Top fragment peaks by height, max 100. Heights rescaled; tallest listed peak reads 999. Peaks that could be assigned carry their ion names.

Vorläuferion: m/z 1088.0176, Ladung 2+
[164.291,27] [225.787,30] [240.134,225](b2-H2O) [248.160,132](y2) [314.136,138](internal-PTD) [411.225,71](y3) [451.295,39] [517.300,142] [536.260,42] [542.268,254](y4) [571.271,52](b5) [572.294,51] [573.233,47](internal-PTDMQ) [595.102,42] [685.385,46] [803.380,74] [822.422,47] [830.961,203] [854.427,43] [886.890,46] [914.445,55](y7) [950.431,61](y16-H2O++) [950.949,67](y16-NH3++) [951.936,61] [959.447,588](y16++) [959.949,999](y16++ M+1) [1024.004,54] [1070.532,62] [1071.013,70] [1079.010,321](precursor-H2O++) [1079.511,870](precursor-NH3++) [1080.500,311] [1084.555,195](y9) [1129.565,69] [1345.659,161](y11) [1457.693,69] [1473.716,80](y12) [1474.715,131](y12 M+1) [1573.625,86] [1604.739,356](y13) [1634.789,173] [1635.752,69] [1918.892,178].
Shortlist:
#1 EKPTDMQNFGLRTDMYTK (almost certain)
Modified residues: none
Molecular formula: C93H147N25O31S2
Theoretical neutral mass: 2174.0136 Da
Mass error: +3.2 ppm
Cleavages seen: 9 of 17
From protein: SWI/SNF complex subunit SMARCC2 (SMARCC2, Q8TAQ2)
Taxon: Homo sapiens
Measured neutral mass: 2174.021 Da

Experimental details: organism=Homo sapiens. Conditions of this sample: strain: U2OS; treatment: hydroxyurea; time: 24 h; extract: His10-SUMO-2 conjugate purification (denaturing). The proteins had been digested by trypsin. Fragmented using HCD.